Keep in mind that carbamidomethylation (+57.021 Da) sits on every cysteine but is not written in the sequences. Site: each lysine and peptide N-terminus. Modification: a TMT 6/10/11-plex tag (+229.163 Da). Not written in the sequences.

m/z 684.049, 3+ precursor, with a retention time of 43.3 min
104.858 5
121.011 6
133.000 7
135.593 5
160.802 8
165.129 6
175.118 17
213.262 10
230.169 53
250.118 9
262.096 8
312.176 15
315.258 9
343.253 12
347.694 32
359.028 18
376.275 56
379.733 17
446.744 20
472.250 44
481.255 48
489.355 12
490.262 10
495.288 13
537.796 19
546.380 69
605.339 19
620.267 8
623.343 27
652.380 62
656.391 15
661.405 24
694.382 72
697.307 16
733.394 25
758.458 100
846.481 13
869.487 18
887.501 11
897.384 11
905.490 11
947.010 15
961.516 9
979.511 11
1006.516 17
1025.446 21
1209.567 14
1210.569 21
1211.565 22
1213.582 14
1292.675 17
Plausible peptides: {"HQQAPTSLAEPDGLK": 0.99}
Theoretical neutral mass: 2049.1260 Da
Bond coverage: 11 of 14
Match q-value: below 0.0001
Precursor neutral mass: 2049.125 Da
Peak identities:
y5	758.458
b4	694.382
y3	546.380
y1	376.275
intact tag	230.169
b7-H2O 2+	481.255
b4 2+	347.694
b3	623.343
y4	661.405
b6 2+	446.744
b8-H2O 2+	537.796
b3-H2O	605.339
y6-H2O	869.487
y5 2+	379.733
b10	1292.675
b3 2+	312.176
b2	495.288
y2	489.355
y6	887.501
b7	979.511
b7 2+	490.262

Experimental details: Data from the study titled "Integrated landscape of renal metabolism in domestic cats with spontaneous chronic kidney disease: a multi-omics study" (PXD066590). Material from Felis catus was analysed. Conditions of this sample: material: kidney cortex. Peptides were produced with trypsin as the protease. Acquisition instrument: Orbitrap Fusion Lumos.